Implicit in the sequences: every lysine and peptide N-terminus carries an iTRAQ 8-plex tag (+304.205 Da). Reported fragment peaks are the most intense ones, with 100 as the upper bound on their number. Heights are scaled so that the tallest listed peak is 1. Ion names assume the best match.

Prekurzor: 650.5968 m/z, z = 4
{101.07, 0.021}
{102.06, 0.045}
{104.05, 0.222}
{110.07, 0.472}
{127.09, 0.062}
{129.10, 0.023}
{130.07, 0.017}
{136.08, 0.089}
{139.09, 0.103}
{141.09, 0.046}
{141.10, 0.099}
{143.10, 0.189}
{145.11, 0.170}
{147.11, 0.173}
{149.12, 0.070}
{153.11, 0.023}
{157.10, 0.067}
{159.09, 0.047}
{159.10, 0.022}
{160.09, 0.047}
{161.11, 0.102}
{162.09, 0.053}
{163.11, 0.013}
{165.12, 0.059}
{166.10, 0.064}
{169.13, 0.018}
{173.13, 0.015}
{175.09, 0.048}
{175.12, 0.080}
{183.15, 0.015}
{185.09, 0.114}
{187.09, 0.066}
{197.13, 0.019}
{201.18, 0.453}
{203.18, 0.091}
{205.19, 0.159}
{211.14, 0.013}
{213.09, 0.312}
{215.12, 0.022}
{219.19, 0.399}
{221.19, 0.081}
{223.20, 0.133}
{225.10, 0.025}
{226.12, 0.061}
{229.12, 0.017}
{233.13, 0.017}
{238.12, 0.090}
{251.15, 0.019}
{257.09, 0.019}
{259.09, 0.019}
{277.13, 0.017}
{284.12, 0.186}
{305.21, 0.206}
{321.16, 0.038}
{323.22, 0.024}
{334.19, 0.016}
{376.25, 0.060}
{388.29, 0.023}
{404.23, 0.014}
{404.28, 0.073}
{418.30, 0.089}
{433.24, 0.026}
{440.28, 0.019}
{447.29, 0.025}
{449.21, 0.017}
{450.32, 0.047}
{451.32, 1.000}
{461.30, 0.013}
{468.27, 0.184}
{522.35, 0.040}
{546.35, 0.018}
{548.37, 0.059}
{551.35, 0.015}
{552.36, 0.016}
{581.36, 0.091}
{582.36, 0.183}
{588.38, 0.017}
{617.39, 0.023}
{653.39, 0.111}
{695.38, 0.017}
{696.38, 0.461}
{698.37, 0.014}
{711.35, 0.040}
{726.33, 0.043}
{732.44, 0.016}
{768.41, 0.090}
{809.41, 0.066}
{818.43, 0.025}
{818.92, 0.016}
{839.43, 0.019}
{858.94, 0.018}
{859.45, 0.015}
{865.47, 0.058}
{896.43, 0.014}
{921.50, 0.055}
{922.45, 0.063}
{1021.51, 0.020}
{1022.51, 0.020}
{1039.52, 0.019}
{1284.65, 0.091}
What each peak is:
m/z 451.32: y1
m/z 110.07: immonium H
m/z 696.38: b3
m/z 104.05: immonium M
m/z 305.21: whole tag
m/z 284.12: internal-PDA
m/z 468.27: b1
m/z 582.36: y2
m/z 653.39: y3
m/z 1284.65: b8
m/z 581.36: b2
m/z 768.41: y4
m/z 136.08: immonium Y
m/z 809.41: b11-H2O++
m/z 865.47: y5
m/z 921.50: b5
m/z 711.35: b9++
m/z 433.24: y5++
m/z 818.43: b11++
m/z 101.07: immonium Q
m/z 440.28: a1
m/z 858.94: b12-H2O++
m/z 859.45: b12-NH3++
Peptide: YLDPQFTDHITVPDAMK - high, 99%
PTMs: only the fixed ones | Calculated monoisotopic mass: 2598.3613 Da | Precursor error: -1.2 ppm | Intensity explained: 44% | Bonds covered: 12 of 16 | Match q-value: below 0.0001 | Precursor neutral mass: 2598.358 Da | Residues whose order the peaks leave open: P4-Q5, F6-D8, I10-T11

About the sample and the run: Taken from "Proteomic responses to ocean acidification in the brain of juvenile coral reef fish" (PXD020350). Species of origin: Acanthochromis polyacanthus. Proteins were subjected to digestion with trypsin. The instrument used was Q Exactive HF.